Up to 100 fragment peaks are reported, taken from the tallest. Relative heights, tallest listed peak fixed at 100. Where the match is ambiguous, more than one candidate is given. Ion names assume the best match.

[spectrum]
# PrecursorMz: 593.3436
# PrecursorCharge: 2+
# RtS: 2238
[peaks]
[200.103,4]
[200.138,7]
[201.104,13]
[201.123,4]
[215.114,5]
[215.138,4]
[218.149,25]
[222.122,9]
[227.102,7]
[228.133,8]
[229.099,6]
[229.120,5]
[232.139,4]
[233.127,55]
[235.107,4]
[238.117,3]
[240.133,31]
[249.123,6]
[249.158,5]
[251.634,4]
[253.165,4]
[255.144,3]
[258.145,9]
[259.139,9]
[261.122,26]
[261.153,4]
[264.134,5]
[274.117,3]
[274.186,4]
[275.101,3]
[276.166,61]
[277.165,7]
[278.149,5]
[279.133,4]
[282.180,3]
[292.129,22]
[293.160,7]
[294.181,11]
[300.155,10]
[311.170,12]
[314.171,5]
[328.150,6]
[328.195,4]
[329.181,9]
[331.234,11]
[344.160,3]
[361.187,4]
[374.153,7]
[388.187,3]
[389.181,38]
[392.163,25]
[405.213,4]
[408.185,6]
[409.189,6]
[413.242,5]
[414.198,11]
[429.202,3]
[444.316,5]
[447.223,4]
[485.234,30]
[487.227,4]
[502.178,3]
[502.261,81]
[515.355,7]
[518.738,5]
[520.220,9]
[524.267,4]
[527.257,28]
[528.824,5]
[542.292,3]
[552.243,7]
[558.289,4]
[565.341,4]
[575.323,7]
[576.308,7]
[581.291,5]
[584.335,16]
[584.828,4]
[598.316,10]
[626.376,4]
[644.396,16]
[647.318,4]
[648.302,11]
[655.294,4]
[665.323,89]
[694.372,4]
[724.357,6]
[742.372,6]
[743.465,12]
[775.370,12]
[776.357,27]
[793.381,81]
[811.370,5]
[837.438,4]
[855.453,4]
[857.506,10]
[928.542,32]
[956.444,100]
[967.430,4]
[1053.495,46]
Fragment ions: 218.149 (y(2)), 331.234 (y(3)), 444.316 (y(4)), 515.355 (y(5)), 644.396 (y(6)), 743.465 (y(7)), 857.506 (y(8)), 928.542 (y(9)), 528.824 (y(10)^2+), 258.145 (b(2)), 329.181 (b(3)), 542.292 (b(5)), 742.372 (b(7)), 855.453 (b(8)), 200.138 (y(2)-H2O), 201.123 (y(2)-NH3), 240.133 (b(2)-H2O), 311.170 (b(3)-H2O), 724.357 (b(7)-H2O), 837.438 (b(8)-H2O), 584.335 (precursor-H2O^2+), 584.828 (precursor-NH3^2+)
Best match: EKANVEALIAK
Confidence in the match: confident, 99%
Modifications: none
Error: -3.2 ppm

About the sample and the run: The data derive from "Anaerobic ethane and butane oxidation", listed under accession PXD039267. Experimental condition: organism: enrichment culture dominated by Candidatus Alkanivorans nitratireducens; material: enrichment culture cells; treatment: butane and nitrate; time: Phase 2 (nitrite reduction after nitrate depletion); setting: anaerobic bioreactor. The enzyme used for digestion was trypsin. The peptide ions were fragmented by HCD; the mass spectrometer was Q Exactive.